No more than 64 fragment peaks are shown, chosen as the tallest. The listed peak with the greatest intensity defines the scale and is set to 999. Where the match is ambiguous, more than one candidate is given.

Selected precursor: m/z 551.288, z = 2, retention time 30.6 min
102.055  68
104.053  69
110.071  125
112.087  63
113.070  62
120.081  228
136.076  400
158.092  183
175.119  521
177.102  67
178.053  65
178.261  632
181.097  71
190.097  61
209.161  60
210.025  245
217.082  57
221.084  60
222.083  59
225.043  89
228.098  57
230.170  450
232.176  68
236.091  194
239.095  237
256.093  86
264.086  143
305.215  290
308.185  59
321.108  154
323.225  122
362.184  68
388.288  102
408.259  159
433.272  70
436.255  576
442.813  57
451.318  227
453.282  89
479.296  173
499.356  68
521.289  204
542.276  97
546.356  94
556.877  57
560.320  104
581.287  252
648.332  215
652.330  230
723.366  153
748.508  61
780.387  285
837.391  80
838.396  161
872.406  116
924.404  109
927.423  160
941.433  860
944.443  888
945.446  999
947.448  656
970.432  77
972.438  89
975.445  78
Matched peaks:
ion	m/z
y1	175.119
whole tag	305.215
b5	780.387
y5	581.287
b3	652.330
imm(F)	120.081
b2	521.289
y1-NH3	158.092
b4	723.366
imm(M)	104.053
imm(E)	102.055
y3-NH3	362.184
imm(R-NH3)	112.087
Suggested sequence: [+304.2071]-SEMAGFR
Estimated confidence: 0.95
Mods: a TMTpro tag on the N-terminus
Calculated mass: 1100.5609 Da
Backbone bonds with an ion: 5 of 6
Taxon: Mus musculus
Precursor neutral mass: 1100.561 Da
Stretches of unproven order: S1-E2

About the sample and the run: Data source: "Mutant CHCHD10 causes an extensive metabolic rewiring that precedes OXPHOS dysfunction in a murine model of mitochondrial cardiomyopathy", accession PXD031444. The sample was sourced from Mus musculus. Conditions of this sample: material: heart. Proteins were cut into peptides with trypsin. The mass spectrometer used was Orbitrap Fusion Lumos, with HCD as the fragmentation method.